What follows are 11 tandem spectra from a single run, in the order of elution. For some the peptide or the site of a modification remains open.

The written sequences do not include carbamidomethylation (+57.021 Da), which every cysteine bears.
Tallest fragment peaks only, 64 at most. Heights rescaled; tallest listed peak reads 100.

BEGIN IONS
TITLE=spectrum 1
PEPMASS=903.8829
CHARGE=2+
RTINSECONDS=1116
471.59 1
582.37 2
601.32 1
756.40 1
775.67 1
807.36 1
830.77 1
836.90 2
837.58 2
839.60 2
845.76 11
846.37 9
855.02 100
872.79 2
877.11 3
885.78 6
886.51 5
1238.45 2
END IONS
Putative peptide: SRTGS(ph)ESSQTGASATSGR
Assignment confidence: 20%
Other contenders: S(ph)RTGSESSQTGASATSGR [15%]; SRT(ph)GSESSQTGASATSGR [5%]; SRTGSESS(ph)QTGASATSGR [5%]
Fragment ions for the leading candidate: 1238.45 y13+ | 855.02 p-H3PO4++

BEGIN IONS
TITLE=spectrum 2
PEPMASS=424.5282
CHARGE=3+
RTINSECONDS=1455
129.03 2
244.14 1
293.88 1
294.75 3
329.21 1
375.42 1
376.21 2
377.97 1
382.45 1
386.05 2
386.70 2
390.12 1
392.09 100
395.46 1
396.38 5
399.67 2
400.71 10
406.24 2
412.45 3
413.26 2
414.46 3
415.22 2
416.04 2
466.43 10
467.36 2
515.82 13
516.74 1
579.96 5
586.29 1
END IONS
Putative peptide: LKSGMS(ph)PEQSK
Assignment confidence: 90%
Other contenders: LKSGMSPEQS(ph)K [5%]
Error: -0.1 ppm
Matched intensity: 68%
Order taken from the database: S3-G4, M5-S6, P7-K11
Fragment ions for the leading candidate: 294.75 y5++ | 515.82 y9++ | 579.96 y10++ | 386.05 b4+ | 586.29 b6-H3PO4+ | 392.09 p-H3PO4+++

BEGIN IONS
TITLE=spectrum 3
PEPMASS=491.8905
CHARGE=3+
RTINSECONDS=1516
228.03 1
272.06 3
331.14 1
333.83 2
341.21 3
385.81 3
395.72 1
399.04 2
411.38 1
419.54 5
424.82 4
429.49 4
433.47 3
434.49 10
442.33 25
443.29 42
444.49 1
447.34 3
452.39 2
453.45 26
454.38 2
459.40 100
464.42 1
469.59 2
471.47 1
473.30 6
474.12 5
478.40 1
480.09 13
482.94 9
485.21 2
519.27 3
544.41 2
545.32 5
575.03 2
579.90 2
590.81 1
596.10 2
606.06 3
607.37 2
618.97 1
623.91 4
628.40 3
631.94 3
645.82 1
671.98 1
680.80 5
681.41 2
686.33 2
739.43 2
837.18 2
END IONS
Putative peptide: LNRSDS(ph)DSSTLAK
Assignment confidence: 75%
Other contenders: LNRSDSDS(ph)STLAK [15%]; LNRS(ph)DSDSSTLAK [5%]
Fragment ions for the leading candidate: 519.27 y5+ | 623.91 y11++ | 680.80 y12++ | 434.49 b7++ | 631.94 y12-H3PO4++ | 385.81 b7-H3PO4++ | 429.49 b8-H3PO4++ | 443.29 a4+ | 453.45 y9-H3PO4++ or b4-H2O+ | 459.40 p-H3PO4+++

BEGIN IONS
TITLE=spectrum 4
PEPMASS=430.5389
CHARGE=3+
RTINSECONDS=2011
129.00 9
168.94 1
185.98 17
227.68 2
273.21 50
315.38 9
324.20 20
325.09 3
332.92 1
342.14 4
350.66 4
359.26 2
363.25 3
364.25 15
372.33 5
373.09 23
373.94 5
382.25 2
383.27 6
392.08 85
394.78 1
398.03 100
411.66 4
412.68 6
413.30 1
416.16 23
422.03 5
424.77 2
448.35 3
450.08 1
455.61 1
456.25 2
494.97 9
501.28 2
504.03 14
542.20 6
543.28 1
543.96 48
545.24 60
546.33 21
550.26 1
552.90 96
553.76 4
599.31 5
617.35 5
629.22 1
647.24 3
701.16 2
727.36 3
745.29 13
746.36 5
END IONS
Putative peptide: GKPPS(ph)PTPWSR
Assignment confidence: 99%
Error: -1.3 ppm
Matched intensity: 61%
Order taken from the database: P3-S5, P6-T7, W9-R11
Fragment ions: 448.35 y3+ | 545.24 y4+ | 273.21 y4++ | 372.33 y6++ | 552.90 y9++ | 411.66 y10+++ | 185.98 b2+ | 745.29 b7+ | 647.24 b7-H3PO4+ | 727.36 b7-H2O+ | 364.25 b7-H2O++ | 412.68 b8-H2O++ | 373.09 b7++ or b8-H3PO4++ | 504.03 y8++ or y9-H3PO4++ | 398.03 p-H3PO4+++ | 546.33 y4+ 13C | 746.36 b7+ 13C

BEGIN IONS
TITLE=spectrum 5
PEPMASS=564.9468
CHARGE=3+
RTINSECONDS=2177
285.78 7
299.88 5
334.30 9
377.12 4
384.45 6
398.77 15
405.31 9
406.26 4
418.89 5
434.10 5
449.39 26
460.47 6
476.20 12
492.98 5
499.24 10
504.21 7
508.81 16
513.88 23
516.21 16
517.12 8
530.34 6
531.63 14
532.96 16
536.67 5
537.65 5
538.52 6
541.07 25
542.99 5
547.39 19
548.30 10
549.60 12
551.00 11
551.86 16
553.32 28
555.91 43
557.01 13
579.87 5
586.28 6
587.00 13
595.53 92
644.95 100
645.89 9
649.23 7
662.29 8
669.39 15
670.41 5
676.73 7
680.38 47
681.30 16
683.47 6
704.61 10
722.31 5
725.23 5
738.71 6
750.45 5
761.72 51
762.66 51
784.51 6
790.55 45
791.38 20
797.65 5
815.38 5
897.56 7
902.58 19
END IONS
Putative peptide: DGLLAAAALT(ph)PSAQGTR
Assignment confidence: 15%
Other contenders: DGLLAAAALTPSAQGT(ph)R [15%]; IKQCVNSTLTEEDR [15%]; DGLLAAAALTPS(ph)AQGTR [10%]
Fragment ions for the leading candidate: 897.56 y8+ | 449.39 y8++ | 704.61 y14++ | 683.47 b8+ | 398.77 b9++ | 541.07 y10++ or b6+

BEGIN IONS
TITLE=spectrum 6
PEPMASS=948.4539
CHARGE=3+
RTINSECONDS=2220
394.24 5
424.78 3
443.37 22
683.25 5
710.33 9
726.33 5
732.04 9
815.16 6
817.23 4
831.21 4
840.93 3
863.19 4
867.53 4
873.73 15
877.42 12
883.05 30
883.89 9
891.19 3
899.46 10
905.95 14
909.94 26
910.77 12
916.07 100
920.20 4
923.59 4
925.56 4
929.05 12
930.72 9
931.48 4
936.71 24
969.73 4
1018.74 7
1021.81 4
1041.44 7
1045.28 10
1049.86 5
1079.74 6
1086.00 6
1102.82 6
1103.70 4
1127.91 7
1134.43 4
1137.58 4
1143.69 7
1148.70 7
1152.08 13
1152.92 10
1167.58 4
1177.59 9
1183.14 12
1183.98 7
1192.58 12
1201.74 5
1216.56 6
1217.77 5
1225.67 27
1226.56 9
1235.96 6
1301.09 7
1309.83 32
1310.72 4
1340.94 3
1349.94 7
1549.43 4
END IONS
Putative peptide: KPPAPPS(ph)PVQSQSPSTNWS(ph)PAVPAKK
Assignment confidence: 80%
Other contenders: KPPAPPSPVQSQS(ph)PSTNWS(ph)PAVPAKK [10%]; KPPAPPSPVQS(ph)QSPSTNWS(ph)PAVPAKK [5%]
Fragment ions for the leading candidate: 443.37 y4+ | 710.33 y7+ | 877.42 y8+ | 1177.59 y10+ | 732.04 y13++ | 883.05 y16++ | 1045.28 y19++ | 1225.67 y22++ | 1309.83 y24++ | 905.95 y25+++ | 394.24 b4+ | 891.19 b17++ | 726.33 y14-H3PO4++ | 1018.74 b19-H3PO4++ | 1102.82 b21-H3PO4++ | 1235.96 b24-H3PO4++ | 916.07 p-H3PO4+++

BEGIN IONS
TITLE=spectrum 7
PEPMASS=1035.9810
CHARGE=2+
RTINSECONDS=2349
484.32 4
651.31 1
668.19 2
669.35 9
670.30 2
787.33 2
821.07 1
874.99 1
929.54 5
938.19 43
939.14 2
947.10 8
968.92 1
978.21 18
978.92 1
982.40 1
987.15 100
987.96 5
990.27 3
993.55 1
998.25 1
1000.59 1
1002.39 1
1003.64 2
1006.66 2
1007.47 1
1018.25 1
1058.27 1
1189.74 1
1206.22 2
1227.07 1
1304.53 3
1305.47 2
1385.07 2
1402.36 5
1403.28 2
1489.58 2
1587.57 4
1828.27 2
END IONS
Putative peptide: RLVDS(ph)DGS(ph)LAEVPKEAPK
Assignment confidence: 90%
Error: +1.9 ppm
Matched intensity: 53%
Order taken from the database: R1-D4, S5-S8, L9-V12, P13-K18
Fragment ions: 669.35 y6+ | 1587.57 y14+ | 484.32 b4+ | 990.27 b8+ | 1489.58 y14-H3PO4+ | 668.19 b6-H3PO4+ | 1304.53 b12-H3PO4+ | 987.15 p-H3PO4++ | 670.30 y6+ 13C | 1305.47 b12-H3PO4+ 13C

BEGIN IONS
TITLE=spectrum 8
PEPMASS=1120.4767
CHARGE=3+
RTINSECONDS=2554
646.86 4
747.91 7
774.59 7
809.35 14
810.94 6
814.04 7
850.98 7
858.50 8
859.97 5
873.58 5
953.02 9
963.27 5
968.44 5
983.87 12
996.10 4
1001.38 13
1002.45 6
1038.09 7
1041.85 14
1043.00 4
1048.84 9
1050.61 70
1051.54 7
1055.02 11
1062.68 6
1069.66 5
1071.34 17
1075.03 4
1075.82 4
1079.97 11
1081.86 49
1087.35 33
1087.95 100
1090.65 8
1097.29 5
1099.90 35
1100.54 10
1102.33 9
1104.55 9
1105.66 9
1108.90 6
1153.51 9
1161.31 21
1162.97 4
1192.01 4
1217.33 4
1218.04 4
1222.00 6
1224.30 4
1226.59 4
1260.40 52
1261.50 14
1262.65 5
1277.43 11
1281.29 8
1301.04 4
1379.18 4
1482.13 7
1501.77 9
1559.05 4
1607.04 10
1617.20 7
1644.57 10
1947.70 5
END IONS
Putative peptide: NKDSASDTASAIVPSVTPS(ph)VDSDDESFS(ph)KDK
Assignment confidence: 15%
Other contenders: NKDSASDTASAIVPSVTPS(ph)VDSDDES(ph)FSKDK [15%]; NKDSASDTASAIVPSVTPSVDS(ph)DDESFS(ph)KDK [10%]; NKDSASDTASAIVPSVTPSVDS(ph)DDES(ph)FSKDK [10%]
Fragment ions for the leading candidate: 1050.61 y18++ | 1099.90 y19++ | 1192.01 y21++ | 1379.18 y25++ | 1501.77 y28++ | 1559.05 y29++ | 1161.31 b12+ | 1260.40 b13+ | 1644.57 b17+ | 1162.97 b23++ | 1607.04 b30++ | 809.35 y14-H3PO4++ | 859.97 y15-H3PO4++ | 953.02 y17-H3PO4++ | 1222.00 y23-H3PO4++ | 1001.38 y18-H3PO4++ or y28+++ | 1041.85 y18-NH3++ or y18-H2O++ | 1087.95 p-H3PO4+++ | 1261.50 b13+ 13C

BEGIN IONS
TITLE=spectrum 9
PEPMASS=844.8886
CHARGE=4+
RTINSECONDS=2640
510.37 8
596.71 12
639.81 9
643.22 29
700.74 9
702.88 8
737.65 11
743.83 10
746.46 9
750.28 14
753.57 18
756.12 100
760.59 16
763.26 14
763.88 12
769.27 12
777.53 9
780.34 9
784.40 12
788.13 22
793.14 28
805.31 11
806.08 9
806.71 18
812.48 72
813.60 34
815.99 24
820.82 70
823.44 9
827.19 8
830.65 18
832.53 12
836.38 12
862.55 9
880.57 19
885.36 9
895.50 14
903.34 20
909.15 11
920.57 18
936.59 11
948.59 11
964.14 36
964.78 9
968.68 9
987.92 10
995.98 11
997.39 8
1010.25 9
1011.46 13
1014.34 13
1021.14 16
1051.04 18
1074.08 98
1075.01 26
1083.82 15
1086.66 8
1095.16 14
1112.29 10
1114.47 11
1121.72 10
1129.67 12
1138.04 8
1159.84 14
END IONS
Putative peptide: LNS(ph)QESDEEPQISDVPHISKGDMAAQITTR
Assignment confidence: 50%
Other contenders: LNSQES(ph)DEEPQISDVPHISKGDMAAQITTR [35%]
Fragment ions for the leading candidate: 964.14 y18++ | 1112.29 b9+ | 885.36 b8-H3PO4+ | 1014.34 b9-H3PO4+ | 756.12 y21+++ or b7-H3PO4+ | 920.57 y17++ or b25+++ | 820.82 p-H3PO4++++

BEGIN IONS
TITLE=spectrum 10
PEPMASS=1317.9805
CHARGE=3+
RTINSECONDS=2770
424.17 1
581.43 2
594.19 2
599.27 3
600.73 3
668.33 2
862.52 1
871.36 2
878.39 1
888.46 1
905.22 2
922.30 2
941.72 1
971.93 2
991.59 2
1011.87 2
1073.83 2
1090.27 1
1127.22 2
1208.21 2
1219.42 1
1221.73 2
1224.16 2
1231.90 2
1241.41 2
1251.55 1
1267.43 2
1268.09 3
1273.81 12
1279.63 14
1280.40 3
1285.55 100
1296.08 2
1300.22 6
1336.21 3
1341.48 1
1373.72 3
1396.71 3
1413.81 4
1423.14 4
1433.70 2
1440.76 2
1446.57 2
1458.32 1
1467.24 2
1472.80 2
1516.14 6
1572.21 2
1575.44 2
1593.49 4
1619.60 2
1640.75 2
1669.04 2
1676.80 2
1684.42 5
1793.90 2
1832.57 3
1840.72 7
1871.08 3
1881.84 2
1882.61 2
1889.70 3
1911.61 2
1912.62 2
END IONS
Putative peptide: NQENVSHLSVSSASPTSSVASAAGSVTSSSLQKS(ph)PTLLR
Assignment confidence: 55%
Other contenders: NQENVSHLSVSSASPTSSVASAAGSVTSSS(ph)LQKSPTLLR [5%]; NQENVSHLSVSSASPTSSVASAAGSVTSS(ph)SLQKSPTLLR [5%]; NQENVSHLSVSSASPTSSVASAAGSVTSSSLQKSPT(ph)LLR [5%]
Fragment ions for the leading candidate: 599.27 y5+ | 1396.71 y12+ | 1300.22 y26++ | 1516.14 y31++ | 1572.21 y32++ | 1684.42 y34++ | 1279.63 y38+++ | 1440.76 b14+ | 1889.70 b38++ | 668.33 y6-H3PO4+ | 971.93 y20-H3PO4++ | 1373.72 y29-H3PO4++ | 1413.81 y29-H2O++ | 1273.81 y38-H2O+++ | 991.59 b9-H2O+ | 1840.72 b38-H3PO4++ | 1285.55 p-H3PO4+++

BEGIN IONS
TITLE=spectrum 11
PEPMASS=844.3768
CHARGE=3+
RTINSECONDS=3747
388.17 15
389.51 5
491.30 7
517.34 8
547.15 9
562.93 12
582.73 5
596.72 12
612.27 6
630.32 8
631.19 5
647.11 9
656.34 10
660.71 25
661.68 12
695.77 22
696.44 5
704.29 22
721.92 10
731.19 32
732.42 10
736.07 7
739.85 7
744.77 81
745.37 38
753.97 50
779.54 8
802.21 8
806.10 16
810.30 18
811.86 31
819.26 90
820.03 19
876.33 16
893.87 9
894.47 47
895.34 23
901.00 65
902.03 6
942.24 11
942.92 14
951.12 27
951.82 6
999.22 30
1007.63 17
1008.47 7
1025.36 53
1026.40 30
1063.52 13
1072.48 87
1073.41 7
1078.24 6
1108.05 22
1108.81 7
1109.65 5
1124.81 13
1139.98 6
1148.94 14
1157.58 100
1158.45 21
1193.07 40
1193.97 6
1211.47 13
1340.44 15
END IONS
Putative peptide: KRQSS(ph)ES(ph)DIESVMYTIEAVAK
Assignment confidence: 35%
Other contenders: KRQS(ph)SES(ph)DIESVMYTIEAVAK [35%]; KRQS(ph)S(ph)ESDIESVMYTIEAVAK [30%]
Fragment ions for the leading candidate: 388.17 y4+ | 517.34 y5+ | 630.32 y6+ | 731.19 y7+ | 894.47 y8+ | 1025.36 y9+ | 562.93 y10++ | 1211.47 y11+ | 1340.44 y12+ | 1078.24 b8+ | 660.71 b10++ | 704.29 b11++ | 753.97 b12++ | 819.26 b13++ | 901.00 b14++ | 951.12 b15++ | 1072.48 b17++ | 1108.05 b18++ | 1157.58 b19++ | 1193.07 b20++ | 876.33 y8-H2O+ | 547.15 b9-H3PO4++ | 744.77 b12-H2O++ | 810.30 b13-H2O++ | 942.24 b15-H2O++ | 1063.52 b17-H2O++ | 811.86 p-H3PO4+++ | 895.34 y8+ 13C | 1026.40 y9+ 13C

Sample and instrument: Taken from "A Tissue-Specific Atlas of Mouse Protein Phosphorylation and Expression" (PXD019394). Species sampled: Mus musculus. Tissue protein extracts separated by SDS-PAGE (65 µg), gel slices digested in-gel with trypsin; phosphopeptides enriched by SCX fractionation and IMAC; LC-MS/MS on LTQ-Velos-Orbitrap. Sample details: run type: fraction series; material: testis; extract: phosphopeptides, SCX-IMAC enrichment; fraction: 10. Protease for the digest: trypsin. Fragmentation method: CID. MS2 resolution: low (0.5 m/z tolerance).